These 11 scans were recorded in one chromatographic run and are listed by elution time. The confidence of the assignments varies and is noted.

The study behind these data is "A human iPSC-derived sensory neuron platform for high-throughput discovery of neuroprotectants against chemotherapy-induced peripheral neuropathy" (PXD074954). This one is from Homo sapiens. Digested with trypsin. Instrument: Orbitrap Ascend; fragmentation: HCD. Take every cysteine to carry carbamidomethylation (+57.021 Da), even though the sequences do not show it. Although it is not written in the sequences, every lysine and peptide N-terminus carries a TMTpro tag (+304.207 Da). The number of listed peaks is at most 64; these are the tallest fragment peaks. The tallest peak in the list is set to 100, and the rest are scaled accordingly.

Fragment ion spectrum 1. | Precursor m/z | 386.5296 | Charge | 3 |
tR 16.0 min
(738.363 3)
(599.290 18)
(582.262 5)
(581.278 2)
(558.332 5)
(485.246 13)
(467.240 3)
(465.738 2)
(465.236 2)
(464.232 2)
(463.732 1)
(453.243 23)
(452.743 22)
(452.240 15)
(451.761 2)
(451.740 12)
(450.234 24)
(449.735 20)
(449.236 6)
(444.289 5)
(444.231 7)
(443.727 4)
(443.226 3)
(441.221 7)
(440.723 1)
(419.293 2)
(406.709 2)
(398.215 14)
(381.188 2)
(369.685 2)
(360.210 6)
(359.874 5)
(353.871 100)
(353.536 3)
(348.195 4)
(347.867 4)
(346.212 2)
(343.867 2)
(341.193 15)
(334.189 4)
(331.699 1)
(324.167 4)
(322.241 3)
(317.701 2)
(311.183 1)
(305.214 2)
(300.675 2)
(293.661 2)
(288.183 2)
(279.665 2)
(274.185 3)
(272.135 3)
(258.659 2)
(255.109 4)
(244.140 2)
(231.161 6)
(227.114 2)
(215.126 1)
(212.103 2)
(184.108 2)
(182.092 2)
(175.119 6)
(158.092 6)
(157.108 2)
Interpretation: RNSGPS[Phospho]R (prob. 99%)
Error: -0.4 ppm
Share of listed intensity explained: 46%
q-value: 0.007
From protein: Calcium homeostasis endoplasmic reticulum protein (CHERP, Q8IWX8)
Residues: 732-738
Ion assignments:
(738.363 3) unassigned
(599.290 18) y6-H3PO4
(582.262 5) unassigned
(581.278 2) unassigned
(558.332 5) b2-NH3
(485.246 13) y5-H3PO4
(467.240 3) unassigned
(465.738 2) unassigned
(465.236 2) unassigned
(464.232 2) unassigned
(463.732 1) unassigned
(453.243 23) unassigned
(452.743 22) unassigned
(452.240 15) unassigned
(451.761 2) unassigned
(451.740 12) unassigned
(450.234 24) unassigned
(449.735 20) unassigned
(449.236 6) unassigned
(444.289 5) unassigned
(444.231 7) unassigned
(443.727 4) unassigned
(443.226 3) unassigned
(441.221 7) unassigned
(440.723 1) unassigned
(419.293 2) unassigned
(406.709 2) unassigned
(398.215 14) y4-H3PO4
(381.188 2) unassigned
(369.685 2) unassigned
(360.210 6) b4++
(359.874 5) unassigned
(353.871 100) precursor-H3PO4+++
(353.536 3) unassigned
(348.195 4) unassigned
(347.867 4) unassigned
(346.212 2) unassigned
(343.867 2) unassigned
(341.193 15) y3-H3PO4
(334.189 4) unassigned
(331.699 1) b3++
(324.167 4) unassigned
(322.241 3) unassigned
(317.701 2) unassigned
(311.183 1) unassigned
(305.214 2) tag ion
(300.675 2) unassigned
(293.661 2) unassigned
(288.183 2) b2++
(279.665 2) unassigned
(274.185 3) unassigned
(272.135 3) unassigned
(258.659 2) unassigned
(255.109 4) unassigned
(244.140 2) y2-H3PO4
(231.161 6) b1++
(227.114 2) unassigned
(215.126 1) unassigned
(212.103 2) unassigned
(184.108 2) unassigned
(182.092 2) unassigned
(175.119 6) y1
(158.092 6) y1-NH3
(157.108 2) y1-H2O

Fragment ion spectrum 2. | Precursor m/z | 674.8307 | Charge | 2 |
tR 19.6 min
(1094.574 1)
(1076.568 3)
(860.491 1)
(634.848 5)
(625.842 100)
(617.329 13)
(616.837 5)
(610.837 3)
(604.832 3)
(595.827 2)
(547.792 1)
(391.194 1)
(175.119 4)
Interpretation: RVSSGS[Phospho]SER (prob. 35%) or RVSS[Phospho]GSSER (prob. 30%) or RVS[Phospho]SGSSER (prob. 25%)
From protein: Cytokine-like nuclear factor N-PAC (GLYR1, Q49A26)
Residues: 146-154
Ion assignments, taking the likeliest candidate:
(1094.574 1) unassigned
(1076.568 3) b8-H3PO4
(860.491 1) b6-H3PO4
(634.848 5) unassigned
(625.842 100) precursor-H3PO4++
(617.329 13) unassigned
(616.837 5) unassigned
(610.837 3) unassigned
(604.832 3) unassigned
(595.827 2) unassigned
(547.792 1) unassigned
(391.194 1) y3
(175.119 4) y1

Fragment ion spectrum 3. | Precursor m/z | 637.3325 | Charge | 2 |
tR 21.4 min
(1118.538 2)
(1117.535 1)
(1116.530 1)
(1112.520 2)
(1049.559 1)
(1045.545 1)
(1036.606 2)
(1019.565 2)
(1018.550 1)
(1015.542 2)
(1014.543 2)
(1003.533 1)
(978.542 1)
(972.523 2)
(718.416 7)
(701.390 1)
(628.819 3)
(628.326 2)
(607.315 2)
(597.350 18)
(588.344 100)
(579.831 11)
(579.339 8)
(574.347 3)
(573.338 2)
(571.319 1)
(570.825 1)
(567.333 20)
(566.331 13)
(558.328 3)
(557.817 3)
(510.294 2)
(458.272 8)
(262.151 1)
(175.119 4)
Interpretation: SRTS[Phospho]PVSR (prob. 60%) or S[Phospho]RTSPVSR (prob. 25%) or SRT[Phospho]SPVSR (prob. 5%)
From protein: Serine/arginine repetitive matrix protein 2 (SRRM2, Q9UQ35)
Residues: 1890-1897
Ion assignments, taking the likeliest candidate:
(1118.538 2) unassigned
(1117.535 1) unassigned
(1116.530 1) unassigned
(1112.520 2) unassigned
(1049.559 1) unassigned
(1045.545 1) unassigned
(1036.606 2) unassigned
(1019.565 2) unassigned
(1018.550 1) unassigned
(1015.542 2) unassigned
(1014.543 2) unassigned
(1003.533 1) unassigned
(978.542 1) unassigned
(972.523 2) unassigned
(718.416 7) b4-H3PO4
(701.390 1) unassigned
(628.819 3) precursor-NH3++
(628.326 2) precursor-H2O++
(607.315 2) unassigned
(597.350 18) unassigned
(588.344 100) precursor-H3PO4++
(579.831 11) unassigned
(579.339 8) unassigned
(574.347 3) unassigned
(573.338 2) unassigned
(571.319 1) unassigned
(570.825 1) unassigned
(567.333 20) unassigned
(566.331 13) unassigned
(558.328 3) unassigned
(557.817 3) unassigned
(510.294 2) unassigned
(458.272 8) y4
(262.151 1) y2
(175.119 4) y1

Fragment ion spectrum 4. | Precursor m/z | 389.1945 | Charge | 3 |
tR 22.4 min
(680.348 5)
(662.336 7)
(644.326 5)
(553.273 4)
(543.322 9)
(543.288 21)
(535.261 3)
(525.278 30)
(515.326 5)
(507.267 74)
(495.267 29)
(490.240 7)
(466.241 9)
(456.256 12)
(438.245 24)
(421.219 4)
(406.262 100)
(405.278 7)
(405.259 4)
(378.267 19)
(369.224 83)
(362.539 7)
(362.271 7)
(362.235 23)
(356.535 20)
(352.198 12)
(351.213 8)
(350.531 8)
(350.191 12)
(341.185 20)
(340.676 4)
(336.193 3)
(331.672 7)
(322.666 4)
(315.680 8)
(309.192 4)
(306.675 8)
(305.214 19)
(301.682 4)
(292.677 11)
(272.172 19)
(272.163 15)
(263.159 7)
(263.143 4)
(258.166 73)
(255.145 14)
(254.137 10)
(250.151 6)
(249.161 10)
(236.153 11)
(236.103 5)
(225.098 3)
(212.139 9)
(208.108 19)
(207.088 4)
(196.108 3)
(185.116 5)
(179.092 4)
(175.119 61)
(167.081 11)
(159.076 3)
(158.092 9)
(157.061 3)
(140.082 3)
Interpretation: THS[Phospho]SPPR (prob. 65%) or THSS[Phospho]PPR (prob. 30%)
From protein: Hepatic and glial cell adhesion molecule (HEPACAM, Q14CZ8)
Residues: 374-380
Ion assignments, taking the likeliest candidate:
(680.348 5) unassigned
(662.336 7) y6-H3PO4
(644.326 5) unassigned
(553.273 4) unassigned
(543.322 9) b2
(543.288 21) unassigned
(535.261 3) unassigned
(525.278 30) y5-H3PO4
(515.326 5) a2
(507.267 74) unassigned
(495.267 29) unassigned
(490.240 7) unassigned
(466.241 9) unassigned
(456.256 12) y4
(438.245 24) y4-H2O
(421.219 4) unassigned
(406.262 100) b1
(405.278 7) unassigned
(405.259 4) unassigned
(378.267 19) a1
(369.224 83) y3
(362.539 7) unassigned
(362.271 7) unassigned
(362.235 23) unassigned
(356.535 20) precursor-H3PO4+++
(352.198 12) y3-NH3
(351.213 8) y3-H2O
(350.531 8) unassigned
(350.191 12) b4-H3PO4++
(341.185 20) unassigned
(340.676 4) unassigned
(336.193 3) unassigned
(331.672 7) y6-H3PO4++
(322.666 4) unassigned
(315.680 8) unassigned
(309.192 4) unassigned
(306.675 8) b3-H3PO4++
(305.214 19) tag ion
(301.682 4) unassigned
(292.677 11) unassigned
(272.172 19) y2
(272.163 15) b2++
(263.159 7) b2-H2O++
(263.143 4) y5-H3PO4++
(258.166 73) unassigned
(255.145 14) y2-NH3
(254.137 10) unassigned
(250.151 6) unassigned
(249.161 10) unassigned
(236.153 11) unassigned
(236.103 5) unassigned
(225.098 3) unassigned
(212.139 9) unassigned
(208.108 19) unassigned
(207.088 4) unassigned
(196.108 3) unassigned
(185.116 5) y3++
(179.092 4) unassigned
(175.119 61) y1
(167.081 11) unassigned
(159.076 3) unassigned
(158.092 9) y1-NH3
(157.061 3) unassigned
(140.082 3) unassigned

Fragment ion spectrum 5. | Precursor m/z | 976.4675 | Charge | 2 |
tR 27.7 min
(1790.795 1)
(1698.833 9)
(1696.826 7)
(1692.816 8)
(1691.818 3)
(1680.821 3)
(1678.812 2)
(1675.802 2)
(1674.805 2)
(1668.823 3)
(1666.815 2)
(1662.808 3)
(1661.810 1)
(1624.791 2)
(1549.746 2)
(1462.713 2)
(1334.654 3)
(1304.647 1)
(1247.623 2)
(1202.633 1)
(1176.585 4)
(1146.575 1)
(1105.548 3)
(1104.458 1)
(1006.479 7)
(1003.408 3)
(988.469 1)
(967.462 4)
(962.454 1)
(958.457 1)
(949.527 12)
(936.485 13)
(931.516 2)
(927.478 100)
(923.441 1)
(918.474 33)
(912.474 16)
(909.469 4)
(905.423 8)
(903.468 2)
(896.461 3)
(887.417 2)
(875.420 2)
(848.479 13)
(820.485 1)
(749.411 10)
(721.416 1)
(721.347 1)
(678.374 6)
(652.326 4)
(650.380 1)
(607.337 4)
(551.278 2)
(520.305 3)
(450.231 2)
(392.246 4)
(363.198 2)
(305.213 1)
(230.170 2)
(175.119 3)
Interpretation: SQSAAVTPSS[Phospho]TTSSTR (prob. 85%) or SQSAAVTPS[Phospho]STTSSTR (prob. 15%)
Error: -0.8 ppm
Share of listed intensity explained: 61%
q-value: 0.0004
From protein: Proteasomal ubiquitin receptor ADRM1 (ADRM1, Q16186)
Residues: 211-226
Ion assignments, taking the likeliest candidate:
(1790.795 1) unassigned
(1698.833 9) unassigned
(1696.826 7) unassigned
(1692.816 8) unassigned
(1691.818 3) unassigned
(1680.821 3) unassigned
(1678.812 2) unassigned
(1675.802 2) unassigned
(1674.805 2) unassigned
(1668.823 3) unassigned
(1666.815 2) unassigned
(1662.808 3) unassigned
(1661.810 1) unassigned
(1624.791 2) unassigned
(1549.746 2) unassigned
(1462.713 2) y15-H3PO4
(1334.654 3) y14-H3PO4
(1304.647 1) unassigned
(1247.623 2) y13-H3PO4
(1202.633 1) b10-H3PO4
(1176.585 4) y12-H3PO4
(1146.575 1) unassigned
(1105.548 3) y11-H3PO4
(1104.458 1) y10
(1006.479 7) y10-H3PO4
(1003.408 3) y9
(988.469 1) unassigned
(967.462 4) precursor-H2O++
(962.454 1) unassigned
(958.457 1) unassigned
(949.527 12) b7
(936.485 13) unassigned
(931.516 2) b7-H2O
(927.478 100) precursor-H3PO4++
(923.441 1) unassigned
(918.474 33) unassigned
(912.474 16) unassigned
(909.469 4) unassigned
(905.423 8) y9-H3PO4
(903.468 2) unassigned
(896.461 3) unassigned
(887.417 2) unassigned
(875.420 2) unassigned
(848.479 13) b6
(820.485 1) a6
(749.411 10) b5
(721.416 1) a5
(721.347 1) y7-H3PO4
(678.374 6) b4
(652.326 4) y6
(650.380 1) a4
(607.337 4) b3
(551.278 2) y5
(520.305 3) b2
(450.231 2) y4
(392.246 4) b1
(363.198 2) y3
(305.213 1) tag ion
(230.170 2) unassigned
(175.119 3) y1

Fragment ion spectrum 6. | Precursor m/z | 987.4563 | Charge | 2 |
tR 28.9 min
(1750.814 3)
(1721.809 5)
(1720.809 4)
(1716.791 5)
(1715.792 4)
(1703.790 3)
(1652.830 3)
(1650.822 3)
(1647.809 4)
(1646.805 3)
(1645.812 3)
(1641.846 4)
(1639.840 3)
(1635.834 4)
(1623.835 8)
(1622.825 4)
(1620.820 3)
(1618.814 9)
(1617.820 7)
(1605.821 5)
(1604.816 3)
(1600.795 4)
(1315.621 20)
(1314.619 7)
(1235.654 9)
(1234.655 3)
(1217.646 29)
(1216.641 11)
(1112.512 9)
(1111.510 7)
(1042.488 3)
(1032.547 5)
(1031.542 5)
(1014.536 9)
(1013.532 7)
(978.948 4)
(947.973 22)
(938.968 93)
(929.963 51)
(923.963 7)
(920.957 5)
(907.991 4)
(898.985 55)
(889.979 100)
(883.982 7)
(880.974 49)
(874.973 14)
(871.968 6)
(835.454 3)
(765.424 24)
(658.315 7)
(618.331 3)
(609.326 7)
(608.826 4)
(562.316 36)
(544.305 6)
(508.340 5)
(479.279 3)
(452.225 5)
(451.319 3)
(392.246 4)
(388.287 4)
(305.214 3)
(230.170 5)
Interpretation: SST[Phospho]PRES[Phospho]PCGK (prob. 90%)
Error: +0.2 ppm
Share of listed intensity explained: 16%
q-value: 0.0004
Ion assignments:
(1750.814 3) unassigned
(1721.809 5) unassigned
(1720.809 4) unassigned
(1716.791 5) unassigned
(1715.792 4) unassigned
(1703.790 3) unassigned
(1652.830 3) unassigned
(1650.822 3) unassigned
(1647.809 4) unassigned
(1646.805 3) unassigned
(1645.812 3) unassigned
(1641.846 4) unassigned
(1639.840 3) unassigned
(1635.834 4) unassigned
(1623.835 8) unassigned
(1622.825 4) unassigned
(1620.820 3) unassigned
(1618.814 9) unassigned
(1617.820 7) unassigned
(1605.821 5) unassigned
(1604.816 3) unassigned
(1600.795 4) unassigned
(1315.621 20) unassigned
(1314.619 7) y8
(1235.654 9) unassigned
(1234.655 3) unassigned
(1217.646 29) unassigned
(1216.641 11) y8-H3PO4
(1112.512 9) b7-H3PO4 M+1
(1111.510 7) b7-H3PO4
(1042.488 3) b6
(1032.547 5) unassigned
(1031.542 5) unassigned
(1014.536 9) unassigned
(1013.532 7) unassigned
(978.948 4) precursor-NH3++
(947.973 22) unassigned
(938.968 93) unassigned
(929.963 51) unassigned
(923.963 7) unassigned
(920.957 5) unassigned
(907.991 4) unassigned
(898.985 55) unassigned
(889.979 100) unassigned
(883.982 7) unassigned
(880.974 49) unassigned
(874.973 14) unassigned
(871.968 6) unassigned
(835.454 3) unassigned
(765.424 24) y4
(658.315 7) unassigned
(618.331 3) unassigned
(609.326 7) unassigned
(608.826 4) y8-H3PO4++
(562.316 36) b3-H3PO4
(544.305 6) unassigned
(508.340 5) y2
(479.279 3) b2
(452.225 5) unassigned
(451.319 3) y1
(392.246 4) b1
(388.287 4) unassigned
(305.214 3) tag ion
(230.170 5) unassigned

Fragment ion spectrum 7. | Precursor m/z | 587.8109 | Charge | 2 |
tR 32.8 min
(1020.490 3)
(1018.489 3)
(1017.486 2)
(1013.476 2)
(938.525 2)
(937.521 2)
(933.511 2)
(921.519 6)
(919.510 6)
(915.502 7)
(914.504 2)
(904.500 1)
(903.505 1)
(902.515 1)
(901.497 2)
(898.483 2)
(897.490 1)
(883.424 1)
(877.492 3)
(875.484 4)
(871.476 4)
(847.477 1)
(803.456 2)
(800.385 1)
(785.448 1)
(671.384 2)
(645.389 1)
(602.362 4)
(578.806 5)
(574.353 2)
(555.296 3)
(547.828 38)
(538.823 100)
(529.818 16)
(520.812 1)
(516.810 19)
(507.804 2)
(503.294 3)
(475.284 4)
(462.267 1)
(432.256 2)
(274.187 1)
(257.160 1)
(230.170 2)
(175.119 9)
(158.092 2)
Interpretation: TS[Phospho]VAGTVR (prob. 85%) or T[Phospho]SVAGTVR (prob. 15%)
Error: -0.6 ppm
Share of listed intensity explained: 51%
From protein: NAD-dependent protein deacetylase sirtuin-1 (SIRT1, Q96EB6)
Residues: 614-621
Ion assignments, taking the likeliest candidate:
(1020.490 3) unassigned
(1018.489 3) unassigned
(1017.486 2) unassigned
(1013.476 2) unassigned
(938.525 2) unassigned
(937.521 2) unassigned
(933.511 2) unassigned
(921.519 6) unassigned
(919.510 6) unassigned
(915.502 7) unassigned
(914.504 2) unassigned
(904.500 1) unassigned
(903.505 1) unassigned
(902.515 1) unassigned
(901.497 2) unassigned
(898.483 2) unassigned
(897.490 1) unassigned
(883.424 1) b6-H2O
(877.492 3) unassigned
(875.484 4) unassigned
(871.476 4) unassigned
(847.477 1) unassigned
(803.456 2) b6-H3PO4
(800.385 1) b5
(785.448 1) unassigned
(671.384 2) y7-H3PO4
(645.389 1) b4-H3PO4
(602.362 4) y6
(578.806 5) precursor-H2O++
(574.353 2) b3-H3PO4
(555.296 3) unassigned
(547.828 38) unassigned
(538.823 100) precursor-H3PO4++
(529.818 16) unassigned
(520.812 1) unassigned
(516.810 19) unassigned
(507.804 2) unassigned
(503.294 3) y5
(475.284 4) b2-H3PO4
(462.267 1) unassigned
(432.256 2) y4
(274.187 1) y2
(257.160 1) y2-NH3
(230.170 2) unassigned
(175.119 9) y1
(158.092 2) y1-NH3

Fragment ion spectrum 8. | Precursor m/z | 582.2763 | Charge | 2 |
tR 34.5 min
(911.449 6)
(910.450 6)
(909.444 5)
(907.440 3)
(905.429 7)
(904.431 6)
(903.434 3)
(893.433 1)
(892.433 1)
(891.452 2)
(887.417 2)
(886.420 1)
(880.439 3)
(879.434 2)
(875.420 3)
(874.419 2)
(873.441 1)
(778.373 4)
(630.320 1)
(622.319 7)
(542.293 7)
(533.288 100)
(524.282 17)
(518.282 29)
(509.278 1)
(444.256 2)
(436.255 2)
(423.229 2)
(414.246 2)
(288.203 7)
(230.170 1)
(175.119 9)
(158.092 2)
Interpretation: MGESS[Phospho]LR (prob. 70%) or MGES[Phospho]SLR (prob. 25%)
Ion assignments, taking the likeliest candidate:
(911.449 6) unassigned
(910.450 6) unassigned
(909.444 5) unassigned
(907.440 3) unassigned
(905.429 7) unassigned
(904.431 6) unassigned
(903.434 3) unassigned
(893.433 1) unassigned
(892.433 1) unassigned
(891.452 2) b6-H3PO4
(887.417 2) unassigned
(886.420 1) unassigned
(880.439 3) unassigned
(879.434 2) unassigned
(875.420 3) unassigned
(874.419 2) unassigned
(873.441 1) unassigned
(778.373 4) b5-H3PO4
(630.320 1) y6-H3PO4
(622.319 7) b3
(542.293 7) unassigned
(533.288 100) precursor-H3PO4++
(524.282 17) unassigned
(518.282 29) unassigned
(509.278 1) unassigned
(444.256 2) y4-H3PO4
(436.255 2) b1
(423.229 2) unassigned
(414.246 2) unassigned
(288.203 7) y2
(230.170 1) unassigned
(175.119 9) y1
(158.092 2) y1-NH3

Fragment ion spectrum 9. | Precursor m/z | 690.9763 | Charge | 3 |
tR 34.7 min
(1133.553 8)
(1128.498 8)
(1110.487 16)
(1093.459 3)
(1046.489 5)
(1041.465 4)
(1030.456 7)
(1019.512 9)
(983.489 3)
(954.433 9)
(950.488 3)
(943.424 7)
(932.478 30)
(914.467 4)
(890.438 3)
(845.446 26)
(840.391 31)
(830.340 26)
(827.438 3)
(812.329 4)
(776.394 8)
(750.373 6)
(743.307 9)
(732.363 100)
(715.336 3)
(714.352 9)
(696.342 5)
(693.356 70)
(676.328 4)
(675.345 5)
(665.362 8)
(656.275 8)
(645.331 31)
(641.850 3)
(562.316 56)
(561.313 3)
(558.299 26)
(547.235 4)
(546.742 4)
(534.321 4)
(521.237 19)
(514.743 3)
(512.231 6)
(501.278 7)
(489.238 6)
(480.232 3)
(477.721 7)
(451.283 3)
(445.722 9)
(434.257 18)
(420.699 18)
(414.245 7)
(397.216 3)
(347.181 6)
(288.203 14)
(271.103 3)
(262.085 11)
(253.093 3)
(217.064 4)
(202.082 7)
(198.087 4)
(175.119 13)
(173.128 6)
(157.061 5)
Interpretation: EQMM[Oxidation]NSSISSGSGS[Phospho]LR (prob. 95%)
Error: -0.6 ppm
Share of listed intensity explained: 78%
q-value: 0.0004
From protein: Disks large homolog 1 (DLG1, Q12959)
Residues: 562-577
Ion assignments:
(1133.553 8) y12-H3PO4
(1128.498 8) b7
(1110.487 16) b7-H2O
(1093.459 3) unassigned
(1046.489 5) unassigned
(1041.465 4) b6
(1030.456 7) y10
(1019.512 9) y11-H3PO4
(983.489 3) unassigned
(954.433 9) b5
(950.488 3) unassigned
(943.424 7) y9
(932.478 30) y10-H3PO4
(914.467 4) unassigned
(890.438 3) b5-CH4SO
(845.446 26) y9-H3PO4
(840.391 31) b4
(830.340 26) y8
(827.438 3) unassigned
(812.329 4) y8-H2O
(776.394 8) b4-CH4SO
(750.373 6) unassigned
(743.307 9) y7
(732.363 100) y8-H3PO4
(715.336 3) unassigned
(714.352 9) unassigned
(696.342 5) unassigned
(693.356 70) b3
(676.328 4) b3-NH3
(675.345 5) b3-H2O
(665.362 8) a3
(656.275 8) y6
(645.331 31) y7-H3PO4
(641.850 3) unassigned
(562.316 56) b2
(561.313 3) unassigned
(558.299 26) y6-H3PO4
(547.235 4) unassigned
(546.742 4) unassigned
(534.321 4) a2
(521.237 19) unassigned
(514.743 3) unassigned
(512.231 6) unassigned
(501.278 7) y5-H3PO4
(489.238 6) unassigned
(480.232 3) unassigned
(477.721 7) unassigned
(451.283 3) unassigned
(445.722 9) unassigned
(434.257 18) b1
(420.699 18) unassigned
(414.245 7) y4-H3PO4
(397.216 3) unassigned
(347.181 6) unassigned
(288.203 14) y2
(271.103 3) unassigned
(262.085 11) internal M[Oxidation]N
(253.093 3) unassigned
(217.064 4) unassigned
(202.082 7) internal NS
(198.087 4) unassigned
(175.119 13) y1
(173.128 6) unassigned
(157.061 5) unassigned

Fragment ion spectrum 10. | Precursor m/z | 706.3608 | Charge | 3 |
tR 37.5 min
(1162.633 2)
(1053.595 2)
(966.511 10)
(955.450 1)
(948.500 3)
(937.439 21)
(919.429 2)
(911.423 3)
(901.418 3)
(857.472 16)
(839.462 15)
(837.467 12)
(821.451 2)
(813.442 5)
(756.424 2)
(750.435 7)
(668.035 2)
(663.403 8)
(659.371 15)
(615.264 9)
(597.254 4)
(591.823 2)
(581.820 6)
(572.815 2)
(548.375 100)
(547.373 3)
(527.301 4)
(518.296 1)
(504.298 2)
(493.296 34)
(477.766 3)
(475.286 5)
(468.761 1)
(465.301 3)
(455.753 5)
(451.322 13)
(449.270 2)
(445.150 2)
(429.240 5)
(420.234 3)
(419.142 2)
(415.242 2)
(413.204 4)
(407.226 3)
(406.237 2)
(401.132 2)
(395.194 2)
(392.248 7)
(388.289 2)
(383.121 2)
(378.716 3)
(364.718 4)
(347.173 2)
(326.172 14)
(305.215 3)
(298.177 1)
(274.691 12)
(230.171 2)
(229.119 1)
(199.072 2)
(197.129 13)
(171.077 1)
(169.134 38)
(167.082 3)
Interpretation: STPS[Phospho]PTPVESSDPK (prob. 98%)
Error: +0.9 ppm
Share of listed intensity explained: 79%
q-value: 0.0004
From protein: Zinc finger protein 358 (ZNF358, Q9NW07)
Residues: 484-497
Ion assignments:
(1162.633 2) y8
(1053.595 2) b8-H3PO4
(966.511 10) y6
(955.450 1) b6
(948.500 3) y6-H2O
(937.439 21) b6-H2O
(919.429 2) unassigned
(911.423 3) unassigned
(901.418 3) unassigned
(857.472 16) b6-H3PO4
(839.462 15) unassigned
(837.467 12) y5
(821.451 2) unassigned
(813.442 5) unassigned
(756.424 2) b5-H3PO4
(750.435 7) y4
(668.035 2) unassigned
(663.403 8) y3
(659.371 15) b4-H3PO4
(615.264 9) internal PVESSD
(597.254 4) unassigned
(591.823 2) unassigned
(581.820 6) y8++
(572.815 2) y8-H2O++
(548.375 100) y2
(547.373 3) unassigned
(527.301 4) unassigned
(518.296 1) unassigned
(504.298 2) unassigned
(493.296 34) b2
(477.766 3) unassigned
(475.286 5) b2-H2O
(468.761 1) unassigned
(465.301 3) a2
(455.753 5) unassigned
(451.322 13) y1
(449.270 2) unassigned
(445.150 2) unassigned
(429.240 5) unassigned
(420.234 3) unassigned
(419.142 2) internal ESSD
(415.242 2) unassigned
(413.204 4) internal PVES
(407.226 3) unassigned
(406.237 2) unassigned
(401.132 2) unassigned
(395.194 2) unassigned
(392.248 7) b1
(388.289 2) unassigned
(383.121 2) unassigned
(378.716 3) unassigned
(364.718 4) unassigned
(347.173 2) unassigned
(326.172 14) internal PVE
(305.215 3) tag ion
(298.177 1) internal TPV
(274.691 12) y2++
(230.171 2) unassigned
(229.119 1) internal VE
(199.072 2) unassigned
(197.129 13) internal PV
(171.077 1) unassigned
(169.134 38) internal PV-CO
(167.082 3) unassigned

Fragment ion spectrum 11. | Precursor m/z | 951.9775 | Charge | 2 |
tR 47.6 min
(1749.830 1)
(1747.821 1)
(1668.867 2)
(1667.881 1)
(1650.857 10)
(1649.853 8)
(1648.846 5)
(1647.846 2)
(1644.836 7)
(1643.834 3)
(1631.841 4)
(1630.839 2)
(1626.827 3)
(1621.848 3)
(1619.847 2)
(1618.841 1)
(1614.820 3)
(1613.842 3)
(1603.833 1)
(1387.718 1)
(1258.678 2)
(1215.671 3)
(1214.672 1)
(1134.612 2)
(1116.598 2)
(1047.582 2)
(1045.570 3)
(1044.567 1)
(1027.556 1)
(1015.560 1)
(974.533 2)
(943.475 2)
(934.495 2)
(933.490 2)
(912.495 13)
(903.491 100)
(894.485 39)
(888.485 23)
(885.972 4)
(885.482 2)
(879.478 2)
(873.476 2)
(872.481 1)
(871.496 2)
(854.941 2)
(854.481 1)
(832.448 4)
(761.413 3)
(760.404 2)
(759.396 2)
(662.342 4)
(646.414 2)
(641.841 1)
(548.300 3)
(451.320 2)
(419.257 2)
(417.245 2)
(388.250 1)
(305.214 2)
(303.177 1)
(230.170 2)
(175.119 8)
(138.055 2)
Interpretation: NENVATLS[Phospho]VSSLER (prob. 40%) or NENVATLSVSS[Phospho]LER (prob. 30%) or NENVATLSVS[Phospho]SLER (prob. 20%)
From protein: Adhesion G protein-coupled receptor B1 (ADGRB1, O14514)
Residues: 1459-1472
Ion assignments, taking the likeliest candidate:
(1749.830 1) unassigned
(1747.821 1) unassigned
(1668.867 2) unassigned
(1667.881 1) unassigned
(1650.857 10) unassigned
(1649.853 8) unassigned
(1648.846 5) unassigned
(1647.846 2) unassigned
(1644.836 7) unassigned
(1643.834 3) unassigned
(1631.841 4) unassigned
(1630.839 2) unassigned
(1626.827 3) unassigned
(1621.848 3) unassigned
(1619.847 2) unassigned
(1618.841 1) unassigned
(1614.820 3) unassigned
(1613.842 3) unassigned
(1603.833 1) unassigned
(1387.718 1) unassigned
(1258.678 2) unassigned
(1215.671 3) unassigned
(1214.672 1) b9-H3PO4
(1134.612 2) unassigned
(1116.598 2) unassigned
(1047.582 2) unassigned
(1045.570 3) unassigned
(1044.567 1) y10-H3PO4
(1027.556 1) unassigned
(1015.560 1) unassigned
(974.533 2) unassigned
(943.475 2) unassigned
(934.495 2) unassigned
(933.490 2) b6
(912.495 13) unassigned
(903.491 100) unassigned
(894.485 39) unassigned
(888.485 23) unassigned
(885.972 4) unassigned
(885.482 2) unassigned
(879.478 2) unassigned
(873.476 2) unassigned
(872.481 1) y8-H3PO4
(871.496 2) unassigned
(854.941 2) unassigned
(854.481 1) unassigned
(832.448 4) b5
(761.413 3) b4
(760.404 2) unassigned
(759.396 2) y7-H3PO4
(662.342 4) b3
(646.414 2) unassigned
(641.841 1) unassigned
(548.300 3) b2
(451.320 2) unassigned
(419.257 2) b1
(417.245 2) y3
(388.250 1) unassigned
(305.214 2) tag ion
(303.177 1) unassigned
(230.170 2) unassigned
(175.119 8) y1
(138.055 2) unassigned